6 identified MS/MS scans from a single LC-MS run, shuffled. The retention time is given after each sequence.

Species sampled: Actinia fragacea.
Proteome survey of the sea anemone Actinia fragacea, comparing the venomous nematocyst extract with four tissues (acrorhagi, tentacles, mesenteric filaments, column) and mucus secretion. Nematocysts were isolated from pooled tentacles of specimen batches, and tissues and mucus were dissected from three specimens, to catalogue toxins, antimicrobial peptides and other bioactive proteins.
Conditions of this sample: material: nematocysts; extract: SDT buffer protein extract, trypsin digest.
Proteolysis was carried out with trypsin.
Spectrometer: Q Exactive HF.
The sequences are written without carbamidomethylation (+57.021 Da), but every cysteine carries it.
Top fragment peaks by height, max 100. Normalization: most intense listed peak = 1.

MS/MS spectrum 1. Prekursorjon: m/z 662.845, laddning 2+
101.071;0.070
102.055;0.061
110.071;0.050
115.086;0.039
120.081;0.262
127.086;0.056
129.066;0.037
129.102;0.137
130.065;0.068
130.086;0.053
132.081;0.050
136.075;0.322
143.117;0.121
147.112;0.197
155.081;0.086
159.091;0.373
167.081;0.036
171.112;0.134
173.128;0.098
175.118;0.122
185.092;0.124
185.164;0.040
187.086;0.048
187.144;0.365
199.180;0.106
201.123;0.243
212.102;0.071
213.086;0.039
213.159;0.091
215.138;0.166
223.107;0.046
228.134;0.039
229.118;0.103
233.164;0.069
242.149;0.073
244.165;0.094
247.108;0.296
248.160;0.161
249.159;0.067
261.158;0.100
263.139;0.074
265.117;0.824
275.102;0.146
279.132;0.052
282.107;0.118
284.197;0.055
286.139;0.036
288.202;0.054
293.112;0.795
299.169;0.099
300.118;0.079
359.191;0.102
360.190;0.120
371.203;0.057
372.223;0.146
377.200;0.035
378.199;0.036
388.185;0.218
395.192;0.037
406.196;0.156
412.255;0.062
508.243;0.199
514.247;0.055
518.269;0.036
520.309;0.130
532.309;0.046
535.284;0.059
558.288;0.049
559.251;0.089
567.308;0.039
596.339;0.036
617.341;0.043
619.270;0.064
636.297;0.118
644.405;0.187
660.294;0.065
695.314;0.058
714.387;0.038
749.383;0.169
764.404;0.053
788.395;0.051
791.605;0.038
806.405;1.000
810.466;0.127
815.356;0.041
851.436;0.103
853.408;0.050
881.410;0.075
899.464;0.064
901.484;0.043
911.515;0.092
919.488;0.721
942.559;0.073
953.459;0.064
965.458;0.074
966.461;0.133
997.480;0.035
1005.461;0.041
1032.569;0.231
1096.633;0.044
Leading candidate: EYILGLQMETK (confidence 99%)
Assigned peaks:
806.405  y7
265.117  a2
293.112  b2
919.488  y8
136.075  Y immonium
1032.569  y9
388.185  b3-H2O
508.243  y4
147.112  y1
749.383  y6
248.160  y2
406.196  b3
275.102  b2-H2O
129.102  y1-H2O
171.112  internal-LG
143.117  internal-LG-CO
636.297  y5
359.191  y3-H2O
299.169  internal-GLQ
242.149  internal-LQ
101.071  Q immonium
619.270  y5-NH3
412.255  internal-LGLQ
102.055  a1
284.197  internal-ILG
130.086  y1-NH3
788.395  y7-H2O
558.288  b5-H2O
901.484  y8-H2O
395.192  y7-NH3++
378.199  a3
377.200  y3
Eluted at 58.8 min

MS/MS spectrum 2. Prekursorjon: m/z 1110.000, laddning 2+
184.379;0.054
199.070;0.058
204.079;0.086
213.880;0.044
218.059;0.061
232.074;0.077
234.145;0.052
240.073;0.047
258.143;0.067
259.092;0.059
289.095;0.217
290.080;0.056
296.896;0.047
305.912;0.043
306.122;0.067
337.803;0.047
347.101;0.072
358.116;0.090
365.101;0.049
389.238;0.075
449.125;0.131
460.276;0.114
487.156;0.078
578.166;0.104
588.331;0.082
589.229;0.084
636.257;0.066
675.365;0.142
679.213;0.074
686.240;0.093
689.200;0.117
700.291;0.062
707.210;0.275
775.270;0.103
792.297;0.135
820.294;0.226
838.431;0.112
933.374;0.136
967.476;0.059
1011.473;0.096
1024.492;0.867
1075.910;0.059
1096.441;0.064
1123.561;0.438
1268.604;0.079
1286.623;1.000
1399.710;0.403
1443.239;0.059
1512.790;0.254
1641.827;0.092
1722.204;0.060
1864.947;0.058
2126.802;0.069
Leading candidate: CAGCEELIYVGEYSQAIEK (confidence 99%)
Assigned peaks:
1286.623  y11
1024.492  y9
1123.561  y10
1399.710  y12
707.210  b6
1512.790  y13
820.294  b7
289.095  b3
675.365  y6
933.374  b8
792.297  a7
449.125  b4
689.200  b6-H2O
460.276  y4
838.431  y7
578.166  b5
1641.827  y14
204.079  a2
588.331  y5
1268.604  y11-H2O
232.074  b2
389.238  y3
679.213  a6
347.101  internal-GCE
258.143  y2-H2O
1096.441  b9
218.059  internal-GC
259.092  internal-EE
967.476  y8
290.080  internal-CE
Eluted at 66.3 min

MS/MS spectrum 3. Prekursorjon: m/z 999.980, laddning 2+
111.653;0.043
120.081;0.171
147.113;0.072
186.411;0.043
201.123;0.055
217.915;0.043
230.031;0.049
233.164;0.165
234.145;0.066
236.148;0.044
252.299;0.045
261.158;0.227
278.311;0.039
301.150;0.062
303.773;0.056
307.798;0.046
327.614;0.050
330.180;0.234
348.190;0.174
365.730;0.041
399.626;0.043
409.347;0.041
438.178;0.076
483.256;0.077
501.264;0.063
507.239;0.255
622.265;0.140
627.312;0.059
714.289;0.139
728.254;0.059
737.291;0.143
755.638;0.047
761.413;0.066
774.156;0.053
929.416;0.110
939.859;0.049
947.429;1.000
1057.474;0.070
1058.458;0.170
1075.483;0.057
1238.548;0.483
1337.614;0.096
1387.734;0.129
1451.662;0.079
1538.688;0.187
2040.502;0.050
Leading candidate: FLSISNVYQPLDDGTDSK (confidence 90%)
Assigned peaks:
947.429  y9
1238.548  y11
507.239  y5
330.180  b3-H2O
261.158  b2
1538.688  y14
348.190  b3
120.081  F immonium
1058.458  y10-NH3
233.164  a2
737.291  y7
622.265  y6
929.416  y9-H2O
1337.614  y12
1451.662  y13
147.113  y1
1057.474  y10-H2O
761.413  b7
234.145  y2
301.150  internal-SNV
1075.483  y10
201.123  internal-LS
Eluted at 67.3 min

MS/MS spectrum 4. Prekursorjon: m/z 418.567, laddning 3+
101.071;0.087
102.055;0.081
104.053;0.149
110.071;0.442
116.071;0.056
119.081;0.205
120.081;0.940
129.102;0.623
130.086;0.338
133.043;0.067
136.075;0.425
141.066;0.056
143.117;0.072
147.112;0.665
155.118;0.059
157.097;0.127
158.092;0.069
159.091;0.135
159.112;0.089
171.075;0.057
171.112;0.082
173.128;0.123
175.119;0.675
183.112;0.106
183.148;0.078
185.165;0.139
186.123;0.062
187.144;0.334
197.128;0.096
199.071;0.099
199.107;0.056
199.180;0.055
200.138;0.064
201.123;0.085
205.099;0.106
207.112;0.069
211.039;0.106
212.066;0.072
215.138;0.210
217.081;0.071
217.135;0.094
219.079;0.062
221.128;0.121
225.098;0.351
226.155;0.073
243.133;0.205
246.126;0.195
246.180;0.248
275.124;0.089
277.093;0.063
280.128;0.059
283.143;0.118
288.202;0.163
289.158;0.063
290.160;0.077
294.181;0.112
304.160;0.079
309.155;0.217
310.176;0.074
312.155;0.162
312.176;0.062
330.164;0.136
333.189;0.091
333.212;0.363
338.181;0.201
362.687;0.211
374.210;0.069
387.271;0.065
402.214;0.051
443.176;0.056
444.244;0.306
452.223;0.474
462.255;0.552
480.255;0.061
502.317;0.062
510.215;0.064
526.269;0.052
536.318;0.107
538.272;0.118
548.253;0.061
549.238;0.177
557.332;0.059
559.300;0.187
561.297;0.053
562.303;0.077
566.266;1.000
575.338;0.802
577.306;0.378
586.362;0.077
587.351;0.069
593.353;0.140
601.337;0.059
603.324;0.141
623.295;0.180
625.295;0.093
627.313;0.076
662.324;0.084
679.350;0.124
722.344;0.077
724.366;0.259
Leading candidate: HSLNNLIESVK (confidence 99%)
Assigned peaks:
566.266  b5
575.338  y5
147.112  y1
129.102  y1-H2O
462.255  y4
452.223  b4
110.071  H immonium
333.212  y3
225.098  b2
130.086  y1-NH3
444.244  y4-H2O
246.180  y2
338.181  b3
549.238  b5-NH3
312.155  internal-IES-H2O
330.164  internal-IES
679.350  b6
538.272  a5
275.124  b5-NH3++
662.324  b6-NH3
102.055  E immonium
548.253  b5-H2O
557.332  y5-H2O
Eluted at 38.1 min

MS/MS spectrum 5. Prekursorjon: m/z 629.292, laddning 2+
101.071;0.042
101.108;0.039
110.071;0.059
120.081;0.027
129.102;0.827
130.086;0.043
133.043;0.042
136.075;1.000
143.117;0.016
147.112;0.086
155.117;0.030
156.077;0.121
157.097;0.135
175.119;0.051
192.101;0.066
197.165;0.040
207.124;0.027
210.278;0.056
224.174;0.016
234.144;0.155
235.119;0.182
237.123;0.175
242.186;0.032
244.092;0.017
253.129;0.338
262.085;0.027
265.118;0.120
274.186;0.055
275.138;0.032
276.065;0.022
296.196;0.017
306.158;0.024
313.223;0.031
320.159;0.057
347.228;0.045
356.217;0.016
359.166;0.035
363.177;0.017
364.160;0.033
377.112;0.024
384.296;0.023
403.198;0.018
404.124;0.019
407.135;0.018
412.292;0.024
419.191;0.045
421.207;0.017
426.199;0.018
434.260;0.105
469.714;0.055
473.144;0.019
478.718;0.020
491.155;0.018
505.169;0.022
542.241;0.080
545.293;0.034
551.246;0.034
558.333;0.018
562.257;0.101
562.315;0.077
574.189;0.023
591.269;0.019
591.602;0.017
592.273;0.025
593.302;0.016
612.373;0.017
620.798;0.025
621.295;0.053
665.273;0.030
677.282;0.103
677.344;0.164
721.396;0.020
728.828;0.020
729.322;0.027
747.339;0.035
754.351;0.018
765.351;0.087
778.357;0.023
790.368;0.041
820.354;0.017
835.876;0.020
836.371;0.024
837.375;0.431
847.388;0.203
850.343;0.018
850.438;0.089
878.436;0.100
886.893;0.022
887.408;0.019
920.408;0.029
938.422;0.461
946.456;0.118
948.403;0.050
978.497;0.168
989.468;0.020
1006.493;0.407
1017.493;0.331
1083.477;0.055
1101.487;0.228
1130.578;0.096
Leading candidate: GVYTCDQSLSK (confidence 99%)
Assigned peaks:
136.075  Y immonium
129.102  a2
938.422  y8
837.375  y7
1101.487  y9
237.123  internal-YT-CO
677.344  y6
234.144  y2
157.097  b2
265.118  internal-YT
434.260  y4
147.112  y1
542.241  y9-H2O++
562.315  y5
320.159  b3
1083.477  y9-H2O
469.714  y8++
419.191  y7++
347.228  y3
130.086  y1-NH3
133.043  C(cam) immonium
101.071  Q immonium
101.108  K immonium
551.246  y9++
545.293  y5-NH3
920.408  y8-H2O
262.085  internal-TC
592.273  y10-NH3++
377.112  internal-TCD
505.169  internal-TCDQ
276.065  internal-CD
404.124  internal-CDQ
403.198  b4-H2O
491.155  internal-CDQS
820.354  y7-NH3
421.207  b4
244.092  internal-DQ
Probably co-isolated: KIAVGIDNESGR, charge 2, m/z 629.84; its peaks: y1 175.119, b2 242.186, b3 313.223, b4 412.292, y5 562.257, y6 677.282, y7 790.368, y8 847.388, y9 946.456, y10 1017.493, y11 1130.578
Eluted at 22.4 min

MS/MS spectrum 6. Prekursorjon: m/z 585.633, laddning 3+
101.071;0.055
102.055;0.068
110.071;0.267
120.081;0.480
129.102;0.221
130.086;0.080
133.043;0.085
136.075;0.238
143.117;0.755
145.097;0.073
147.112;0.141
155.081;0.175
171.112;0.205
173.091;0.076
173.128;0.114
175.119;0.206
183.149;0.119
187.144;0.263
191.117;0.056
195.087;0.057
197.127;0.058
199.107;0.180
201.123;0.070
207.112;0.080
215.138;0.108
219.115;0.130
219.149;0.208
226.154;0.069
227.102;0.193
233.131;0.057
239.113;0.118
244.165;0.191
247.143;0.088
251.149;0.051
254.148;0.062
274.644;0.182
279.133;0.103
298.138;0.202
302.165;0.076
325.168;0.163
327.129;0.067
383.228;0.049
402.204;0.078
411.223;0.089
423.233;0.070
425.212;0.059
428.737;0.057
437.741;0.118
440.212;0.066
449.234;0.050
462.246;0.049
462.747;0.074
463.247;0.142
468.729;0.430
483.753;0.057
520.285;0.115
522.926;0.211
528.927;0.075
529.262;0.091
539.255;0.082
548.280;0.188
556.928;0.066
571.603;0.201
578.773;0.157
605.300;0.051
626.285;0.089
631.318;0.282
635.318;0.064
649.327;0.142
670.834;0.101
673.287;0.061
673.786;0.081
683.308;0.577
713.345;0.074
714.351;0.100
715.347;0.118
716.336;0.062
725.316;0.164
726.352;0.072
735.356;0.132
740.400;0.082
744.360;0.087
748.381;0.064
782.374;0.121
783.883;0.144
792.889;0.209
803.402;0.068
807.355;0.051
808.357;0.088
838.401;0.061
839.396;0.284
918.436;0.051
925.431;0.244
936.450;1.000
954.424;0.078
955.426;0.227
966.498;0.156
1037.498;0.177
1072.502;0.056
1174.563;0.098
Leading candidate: GLPEALHTPGVGSNYSR (confidence 99%)
Assigned peaks:
936.450  y9
143.117  a2
683.308  y6
468.729  y9++
839.396  y8
110.071  H immonium
136.075  Y immonium
792.889  y15++
175.119  y1
171.112  b2
298.138  internal-PEA
548.280  internal-PEALH
1037.498  y10
578.773  y11-H2O++
783.883  y15-H2O++
649.327  internal-PEALHT
735.356  y14-H2O++
782.374  y7
670.834  y13-H2O++
1174.563  y11
529.262  y15+++ iso1
411.223  internal-LPEA
626.285  y5
744.360  y14++
539.255  y4
528.927  y15+++
423.233  internal-ALHT
102.055  E immonium
635.318  y12-H2O++
254.148  internal-PGV
425.212  y3
918.436  y9-H2O
Eluted at 40.5 min